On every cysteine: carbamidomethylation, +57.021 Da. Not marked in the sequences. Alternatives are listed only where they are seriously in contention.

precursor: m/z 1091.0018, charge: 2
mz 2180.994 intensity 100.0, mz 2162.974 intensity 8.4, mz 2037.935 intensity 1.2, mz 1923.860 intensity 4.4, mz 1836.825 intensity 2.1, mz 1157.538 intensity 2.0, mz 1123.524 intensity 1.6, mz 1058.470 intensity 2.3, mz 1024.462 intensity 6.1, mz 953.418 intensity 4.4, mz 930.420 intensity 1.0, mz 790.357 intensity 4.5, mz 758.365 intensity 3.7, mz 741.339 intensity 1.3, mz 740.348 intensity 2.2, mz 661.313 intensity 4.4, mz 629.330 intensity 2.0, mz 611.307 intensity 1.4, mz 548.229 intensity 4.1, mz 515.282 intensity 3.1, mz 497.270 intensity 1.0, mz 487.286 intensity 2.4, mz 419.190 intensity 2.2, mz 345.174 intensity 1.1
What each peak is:
ion	m/z
y3 +EDR	419.190
y4 +E	548.229
y5 +L	661.313
y6 +E	790.357
y7 +Y	953.418
y8 +A	1024.462
y9 +V	1123.524
y16	1836.825
y17 +S	1923.860
b4	345.174
b6 +GL	515.282
b7 +N	629.330
b8 +E	758.365
b10 +GD	930.420
b11 +Q	1058.470
b12 +V	1157.538
b6-H2O	497.270
b7-H2O	611.307
b8-H2O	740.348
b8-NH3	741.339
a6	487.286
p	2180.994
Sequence: SGLSGLNEGDQVAYELEEDR
Assignment confidence: 99%
Protein: Cold shock protein (cspC, D9HP82); Taxon: Caulobacter vibrioides; Order not fixed by the main ion series: S1-L3, G5-L6, G9-D10, E18-R20

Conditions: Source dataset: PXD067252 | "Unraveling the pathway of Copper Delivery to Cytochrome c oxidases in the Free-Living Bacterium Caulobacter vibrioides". Sample organism: Caulobacter vibrioides NA1000. Recorded for this sample: strain: NA1000; material: whole cells. The protease used was trypsin. Note that the instrument was timsTOF Pro.